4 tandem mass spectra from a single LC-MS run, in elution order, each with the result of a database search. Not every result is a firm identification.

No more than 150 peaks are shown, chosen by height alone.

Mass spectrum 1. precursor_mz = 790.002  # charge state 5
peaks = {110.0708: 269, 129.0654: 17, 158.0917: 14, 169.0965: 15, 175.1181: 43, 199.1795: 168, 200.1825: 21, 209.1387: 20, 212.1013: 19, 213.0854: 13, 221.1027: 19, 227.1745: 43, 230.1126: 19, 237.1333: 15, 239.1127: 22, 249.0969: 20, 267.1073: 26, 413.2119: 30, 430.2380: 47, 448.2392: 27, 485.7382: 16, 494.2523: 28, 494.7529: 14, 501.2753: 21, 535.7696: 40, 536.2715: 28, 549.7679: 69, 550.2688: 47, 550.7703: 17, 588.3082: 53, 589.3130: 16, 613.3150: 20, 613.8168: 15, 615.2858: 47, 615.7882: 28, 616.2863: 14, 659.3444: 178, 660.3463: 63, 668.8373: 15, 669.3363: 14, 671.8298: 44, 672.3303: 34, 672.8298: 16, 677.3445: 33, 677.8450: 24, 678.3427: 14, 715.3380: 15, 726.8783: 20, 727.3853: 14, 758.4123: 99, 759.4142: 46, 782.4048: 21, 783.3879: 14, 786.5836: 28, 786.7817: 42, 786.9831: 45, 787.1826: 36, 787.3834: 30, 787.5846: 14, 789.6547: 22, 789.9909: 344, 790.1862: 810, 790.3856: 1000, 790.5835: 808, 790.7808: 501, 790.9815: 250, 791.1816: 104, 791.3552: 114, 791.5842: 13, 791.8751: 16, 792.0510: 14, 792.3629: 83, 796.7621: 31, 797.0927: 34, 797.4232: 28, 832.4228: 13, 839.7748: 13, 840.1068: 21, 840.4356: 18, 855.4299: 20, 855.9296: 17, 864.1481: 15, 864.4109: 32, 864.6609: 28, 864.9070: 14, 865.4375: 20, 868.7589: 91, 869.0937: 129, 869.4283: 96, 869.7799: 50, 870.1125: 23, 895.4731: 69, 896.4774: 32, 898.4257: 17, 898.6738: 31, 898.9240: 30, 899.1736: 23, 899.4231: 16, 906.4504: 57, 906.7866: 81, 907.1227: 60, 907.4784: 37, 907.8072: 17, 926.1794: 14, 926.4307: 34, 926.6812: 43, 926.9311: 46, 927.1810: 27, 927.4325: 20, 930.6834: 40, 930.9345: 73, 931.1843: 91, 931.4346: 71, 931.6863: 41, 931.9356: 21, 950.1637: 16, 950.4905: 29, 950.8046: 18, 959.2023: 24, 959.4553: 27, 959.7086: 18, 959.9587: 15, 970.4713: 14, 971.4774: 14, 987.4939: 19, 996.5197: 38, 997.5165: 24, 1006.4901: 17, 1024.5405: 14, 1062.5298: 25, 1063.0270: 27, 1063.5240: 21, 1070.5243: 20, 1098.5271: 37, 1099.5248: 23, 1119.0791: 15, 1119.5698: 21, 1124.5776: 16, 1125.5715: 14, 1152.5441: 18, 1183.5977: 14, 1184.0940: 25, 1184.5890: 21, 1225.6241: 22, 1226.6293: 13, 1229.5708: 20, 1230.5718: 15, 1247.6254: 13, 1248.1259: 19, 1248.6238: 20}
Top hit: LIEHPS[Dehydrated]SSHQMLSEIRPQAIEQVQTQTHVASAPASR
Certainty: 25%
Other candidates: LIEHPSS[Dehydrated]SHQMLSEIRPQAIEQVQTQTHVASAPASR [25%]; LIEHPSSS[Dehydrated]HQMLSEIRPQAIEQVQTQTHVASAPASR [25%]; LIE[Dehydrated]HPSSSHQMLSEIRPQAIEQVQTQTHVASAPASR [15%]
These differ only in where the modification sits.
Marked peaks (top candidate): imm. H (110.0708), y1-NH3 (158.0917), internal AP (169.0965), y1 (175.1181), a2 (199.1795), a2 13C (200.1825), internal HV-CO (209.1387), internal QT-H2O (212.1013), internal TH-H2O (221.1027), b2 (227.1745), internal QT (230.1126), internal HV (237.1333), internal TH (239.1127), internal EH-H2O (249.0969), internal EH (267.1073), y4-NH3 (413.2119), y4 (430.2380), y9++ (448.2392), b9++ (485.7382), y5 (501.2753), b10++ (549.7679), b10++ 13C (550.2688), b10++ 13C2 (550.7703), y6 (588.3082), y6 13C (589.3130), y12++ (613.3150), y12++ 13C (613.8168), b11++ (615.2858), b11++ 13C (615.7882), b11++ 13C2 (616.2863), b6 (659.3444), b6 13C (660.3463), y13-NH3++ (668.8373), y13-NH3++ 13C (669.3363), b12++ (671.8298), b12++ 13C (672.3303), b12++ 13C2 (672.8298), y13++ (677.3445), y13++ 13C (677.8450), y13++ 13C2 (678.3427), y14++ (726.8783), y14++ 13C (727.3853), y8 (758.4123), y8 13C (759.4142), y22+++ (796.7621), y22+++ 13C (797.0927), y22+++ 13C2 (797.4232), y23+++ (839.7748), y23+++ 13C (840.1068), y23+++ 13C2 (840.4356), y16++ (855.4299), y16++ 13C (855.9296), y9 (895.4731), y9 13C (896.4774), y26+++ (950.1637), y26+++ 13C (950.4905), b9 (970.4713), b9 13C (971.4774), y10 (996.5197), y10 13C (997.5165), b19++ (1062.5298), b19++ 13C (1063.0270), b19++ 13C2 (1063.5240), b10 (1098.5271), b10 13C (1099.5248), b20++ (1119.0791), y11 (1124.5776), y11 13C (1125.5715), b21++ (1183.5977), b21++ 13C (1184.0940), b21++ 13C2 (1184.5890), y12 (1225.6241), y12 13C (1226.6293), b11 (1229.5708), b11 13C (1230.5718), b22++ (1247.6254), b22++ 13C (1248.1259), b22++ 13C2 (1248.6238)

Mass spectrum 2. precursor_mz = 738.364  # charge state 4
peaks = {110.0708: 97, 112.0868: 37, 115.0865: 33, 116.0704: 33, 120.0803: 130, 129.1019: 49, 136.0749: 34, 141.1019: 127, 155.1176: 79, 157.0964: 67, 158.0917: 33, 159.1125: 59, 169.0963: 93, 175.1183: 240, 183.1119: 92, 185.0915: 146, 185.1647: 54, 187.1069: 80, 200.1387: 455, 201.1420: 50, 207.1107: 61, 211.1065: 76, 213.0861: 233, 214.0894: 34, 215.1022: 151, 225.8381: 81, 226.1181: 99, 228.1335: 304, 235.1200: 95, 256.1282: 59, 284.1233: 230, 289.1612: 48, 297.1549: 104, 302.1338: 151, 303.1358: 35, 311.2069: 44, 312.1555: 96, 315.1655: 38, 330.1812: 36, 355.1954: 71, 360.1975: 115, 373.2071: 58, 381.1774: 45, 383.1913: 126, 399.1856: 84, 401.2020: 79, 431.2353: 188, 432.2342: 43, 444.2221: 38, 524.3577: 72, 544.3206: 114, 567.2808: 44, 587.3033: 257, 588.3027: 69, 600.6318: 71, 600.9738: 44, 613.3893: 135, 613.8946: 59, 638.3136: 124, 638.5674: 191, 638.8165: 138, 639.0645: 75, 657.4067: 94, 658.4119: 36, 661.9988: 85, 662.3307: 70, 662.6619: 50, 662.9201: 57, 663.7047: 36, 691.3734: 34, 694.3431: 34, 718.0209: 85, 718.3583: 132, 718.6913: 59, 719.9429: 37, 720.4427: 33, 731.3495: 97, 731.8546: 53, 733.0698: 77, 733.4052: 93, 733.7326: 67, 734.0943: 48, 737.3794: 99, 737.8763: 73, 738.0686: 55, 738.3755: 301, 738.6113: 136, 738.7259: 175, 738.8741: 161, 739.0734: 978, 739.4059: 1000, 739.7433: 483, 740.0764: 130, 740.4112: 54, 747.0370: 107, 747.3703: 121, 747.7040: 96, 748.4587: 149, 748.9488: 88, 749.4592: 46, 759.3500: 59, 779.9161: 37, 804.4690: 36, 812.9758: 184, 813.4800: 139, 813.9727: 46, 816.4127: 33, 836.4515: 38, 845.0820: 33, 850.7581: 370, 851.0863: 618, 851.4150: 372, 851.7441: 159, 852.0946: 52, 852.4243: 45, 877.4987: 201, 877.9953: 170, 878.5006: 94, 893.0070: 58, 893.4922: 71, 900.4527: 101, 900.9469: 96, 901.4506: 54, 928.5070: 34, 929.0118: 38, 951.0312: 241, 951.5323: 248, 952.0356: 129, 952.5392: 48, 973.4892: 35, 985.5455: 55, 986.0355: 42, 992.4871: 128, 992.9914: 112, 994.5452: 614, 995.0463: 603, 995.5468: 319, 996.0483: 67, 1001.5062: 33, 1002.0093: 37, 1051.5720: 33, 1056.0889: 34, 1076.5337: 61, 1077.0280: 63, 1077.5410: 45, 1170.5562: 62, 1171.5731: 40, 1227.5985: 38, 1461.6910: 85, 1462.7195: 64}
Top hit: VDSVPDVSPAPSPAGIPHGSQTIGN[Ammonia-loss]HFQR
Certainty: 25%
Other candidates: VDSVPDVSPAPSPAGIPHGSQ[Ammonia-loss]TIGNHFQR [10%]
These differ only in where the modification sits.
Marked peaks (top candidate): imm. H (110.0708), imm. R-NH3 (112.0868), imm. F (120.0803), y1-NH3 (158.0917), y1 (175.1183), a2 (187.1069), b2 (215.1022), internal PAG (226.1181), internal SPA (256.1282), b3-H2O (284.1233), b3 (302.1338), b3 13C (303.1358), internal VPD (312.1555), internal VSPA (355.1954), a4 (373.2071), b4-H2O (383.1913), internal DSVP (399.1856), b4 (401.2020), y3-H2O (432.2342), y4 (587.3033), y4 13C (588.3027), y17+++ (600.6318), y19+++ (661.9988), y19+++ 13C (662.3307), y19+++ 13C2 (662.6619), b7-H2O (694.3431), y21+++ (718.0209), y21+++ 13C (718.3583), y21+++ 13C2 (718.6913), y13++ (731.3495), y13++ 13C (731.8546), y22+++ (747.0370), y22+++ 13C (747.3703), y22+++ 13C2 (747.7040), y15++ (816.4127), y25+++ (850.7581), y25+++ 13C (851.0863), y25+++ 13C2 (851.4150), y25+++ 13C3 (851.7441), y17++ (900.4527), y17++ 13C (900.9469), y17++ 13C2 (901.4506), y19++ (992.4871), y19++ 13C (992.9914), y21++ (1076.5337), y21++ 13C (1077.0280), y10 (1170.5562), y11 (1227.5985), y13 (1461.6910)

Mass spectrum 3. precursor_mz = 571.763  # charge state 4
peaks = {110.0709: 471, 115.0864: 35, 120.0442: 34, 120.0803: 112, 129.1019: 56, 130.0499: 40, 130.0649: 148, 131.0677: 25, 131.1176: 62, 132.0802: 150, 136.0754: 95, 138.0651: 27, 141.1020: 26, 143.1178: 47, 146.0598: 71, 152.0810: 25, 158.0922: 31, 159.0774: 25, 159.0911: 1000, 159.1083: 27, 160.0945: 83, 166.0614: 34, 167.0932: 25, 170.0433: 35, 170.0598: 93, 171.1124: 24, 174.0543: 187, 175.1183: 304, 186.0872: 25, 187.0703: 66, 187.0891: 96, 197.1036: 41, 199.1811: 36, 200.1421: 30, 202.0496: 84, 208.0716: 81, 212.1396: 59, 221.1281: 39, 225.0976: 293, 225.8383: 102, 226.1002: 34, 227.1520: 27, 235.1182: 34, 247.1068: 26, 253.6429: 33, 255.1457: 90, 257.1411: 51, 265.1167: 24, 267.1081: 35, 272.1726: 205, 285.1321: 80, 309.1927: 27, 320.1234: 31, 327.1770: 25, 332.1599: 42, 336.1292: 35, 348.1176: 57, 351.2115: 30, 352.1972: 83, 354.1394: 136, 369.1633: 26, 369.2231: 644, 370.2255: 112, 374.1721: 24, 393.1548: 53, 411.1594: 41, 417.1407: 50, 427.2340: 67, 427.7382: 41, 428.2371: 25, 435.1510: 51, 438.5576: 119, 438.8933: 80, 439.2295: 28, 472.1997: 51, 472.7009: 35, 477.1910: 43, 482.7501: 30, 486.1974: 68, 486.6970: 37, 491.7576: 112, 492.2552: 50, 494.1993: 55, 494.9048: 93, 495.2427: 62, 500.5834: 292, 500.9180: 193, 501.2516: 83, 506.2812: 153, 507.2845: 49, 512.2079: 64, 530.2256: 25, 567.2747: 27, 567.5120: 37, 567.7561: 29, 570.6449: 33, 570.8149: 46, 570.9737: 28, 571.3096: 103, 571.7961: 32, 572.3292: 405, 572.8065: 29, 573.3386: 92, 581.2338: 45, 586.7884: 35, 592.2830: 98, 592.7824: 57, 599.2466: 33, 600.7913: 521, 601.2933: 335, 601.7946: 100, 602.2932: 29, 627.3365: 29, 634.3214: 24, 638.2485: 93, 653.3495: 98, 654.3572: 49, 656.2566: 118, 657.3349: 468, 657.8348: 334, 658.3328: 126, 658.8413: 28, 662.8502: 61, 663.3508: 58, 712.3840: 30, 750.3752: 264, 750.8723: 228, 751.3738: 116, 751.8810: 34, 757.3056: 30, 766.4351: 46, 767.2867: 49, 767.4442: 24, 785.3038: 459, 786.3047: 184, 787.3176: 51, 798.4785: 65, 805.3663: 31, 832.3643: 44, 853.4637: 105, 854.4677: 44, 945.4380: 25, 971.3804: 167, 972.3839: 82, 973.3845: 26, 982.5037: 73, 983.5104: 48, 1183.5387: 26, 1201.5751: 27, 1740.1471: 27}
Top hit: SHEGTSGEWIW[Dioxidation]ESLFHPPR
Certainty: 90%
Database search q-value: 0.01
Residues the ladder does not order: S1-H2, S6-G7
Marked peaks: imm. H (110.0709), imm. F (120.0803), y1-NH3 (158.0922), internal GT (159.0774), imm. W (159.0911), imm. W 13C (160.0945), y1 (175.1183), internal EG (187.0703), a2 (197.1036), b2 (225.0976), b2 13C (226.1002), internal HP (235.1182), y4++ (253.6429), y2-NH3 (255.1457), internal FH-CO (257.1411), internal HE (267.1081), y2 (272.1726), internal FH (285.1321), internal W[Dioxidation]E-CO (320.1234), y5++ (327.1770), internal IW[Dioxidation] (332.1599), b3-H2O (336.1292), internal W[Dioxidation]E (348.1176), y3-H2O (351.2115), y3-NH3 (352.1972), b3 (354.1394), y3 (369.2231), y3 13C (370.2255), b8++ (393.1548), b4 (411.1594), internal W[Dioxidation]ES-H2O (417.1407), y7++ (427.2340), y7++ 13C (427.7382), y7++ 13C2 (428.2371), internal W[Dioxidation]ES (435.1510), y10+++ (438.5576), y10+++ 13C (438.8933), y10+++ 13C2 (439.2295), b9-H2O++ (477.1910), y8-H2O++ (482.7501), b9++ (486.1974), b9++ 13C (486.6970), y8++ (491.7576), y8++ 13C (492.2552), b5-H2O (494.1993), y11+++ (500.5834), y11+++ 13C (500.9180), y11+++ 13C2 (501.2516), y4 (506.2812), y4 13C (507.2845), b5 (512.2079), prec-NH3++++ (567.5120), b6-H2O (581.2338), y9-NH3++ (592.2830), y9-NH3++ 13C (592.7824), y9++ (600.7913), y9++ 13C (601.2933), y9++ 13C2 (601.7946), y9++ 13C3 (602.2932), b7-H2O (638.2485), y5 (653.3495), y5 13C (654.3572), b7 (656.2566), y10++ (657.3349), y10++ 13C (657.8348), y10++ 13C2 (658.3328), y11++ (750.3752), y11++ 13C (750.8723), y11++ 13C2 (751.3738), y11++ 13C3 (751.8810), a8 (757.3056), y6 (766.4351), b8-H2O (767.2867), y6 13C (767.4442), b8 (785.3038), b8 13C (786.3047), y7 (853.4637), y7 13C (854.4677), b9 (971.3804), b9 13C (972.3839), b9 13C2 (973.3845), y8 (982.5037), y8 13C (983.5104), y9-NH3 (1183.5387)

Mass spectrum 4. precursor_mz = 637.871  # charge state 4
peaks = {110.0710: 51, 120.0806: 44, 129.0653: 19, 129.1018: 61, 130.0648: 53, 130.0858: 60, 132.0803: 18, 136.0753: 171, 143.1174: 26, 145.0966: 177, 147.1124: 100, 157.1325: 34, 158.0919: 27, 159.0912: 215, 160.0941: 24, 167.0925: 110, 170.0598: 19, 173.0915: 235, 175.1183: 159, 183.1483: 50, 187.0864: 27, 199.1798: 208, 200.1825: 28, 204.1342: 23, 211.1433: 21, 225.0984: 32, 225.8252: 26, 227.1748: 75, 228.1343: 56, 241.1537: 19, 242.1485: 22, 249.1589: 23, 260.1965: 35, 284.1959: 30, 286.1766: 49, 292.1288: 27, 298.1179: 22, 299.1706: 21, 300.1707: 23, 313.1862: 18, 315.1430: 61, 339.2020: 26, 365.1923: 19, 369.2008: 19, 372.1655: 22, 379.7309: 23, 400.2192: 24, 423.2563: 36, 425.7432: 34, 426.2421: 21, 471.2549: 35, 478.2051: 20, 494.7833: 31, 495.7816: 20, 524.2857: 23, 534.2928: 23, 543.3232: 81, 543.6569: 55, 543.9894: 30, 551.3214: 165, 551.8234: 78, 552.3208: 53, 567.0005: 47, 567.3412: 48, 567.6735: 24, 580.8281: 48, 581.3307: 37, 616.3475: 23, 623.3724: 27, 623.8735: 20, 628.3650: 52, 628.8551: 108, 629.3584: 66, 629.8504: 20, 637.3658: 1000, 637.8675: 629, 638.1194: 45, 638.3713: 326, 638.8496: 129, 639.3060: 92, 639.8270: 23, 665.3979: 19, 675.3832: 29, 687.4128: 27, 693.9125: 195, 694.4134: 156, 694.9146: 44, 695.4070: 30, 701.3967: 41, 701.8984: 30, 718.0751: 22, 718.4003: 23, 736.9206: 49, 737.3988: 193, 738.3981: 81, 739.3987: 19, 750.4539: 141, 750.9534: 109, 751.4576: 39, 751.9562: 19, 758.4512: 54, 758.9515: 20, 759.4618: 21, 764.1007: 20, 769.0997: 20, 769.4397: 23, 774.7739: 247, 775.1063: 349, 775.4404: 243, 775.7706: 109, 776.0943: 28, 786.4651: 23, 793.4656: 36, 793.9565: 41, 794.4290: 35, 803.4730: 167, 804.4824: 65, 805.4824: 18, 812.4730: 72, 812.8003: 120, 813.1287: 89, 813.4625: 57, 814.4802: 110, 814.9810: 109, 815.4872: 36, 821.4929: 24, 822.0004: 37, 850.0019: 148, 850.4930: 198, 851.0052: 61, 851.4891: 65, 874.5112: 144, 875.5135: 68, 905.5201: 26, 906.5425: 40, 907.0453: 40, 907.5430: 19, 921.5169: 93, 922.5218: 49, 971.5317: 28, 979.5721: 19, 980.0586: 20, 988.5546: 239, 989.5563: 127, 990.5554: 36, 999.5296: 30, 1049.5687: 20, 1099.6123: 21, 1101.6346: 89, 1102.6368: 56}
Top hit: unknown

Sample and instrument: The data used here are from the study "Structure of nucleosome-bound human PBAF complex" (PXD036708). Sample origin: Homo sapiens. Sample details: strain: Expi293F; material: purified recombinant PBAF complex bound to acetylated nucleosome; treatment: DSS cross-linking with ADP-BeF3. Protein cleavage by trypsin. Mass spectrometer Q Exactive, fragmentation HCD.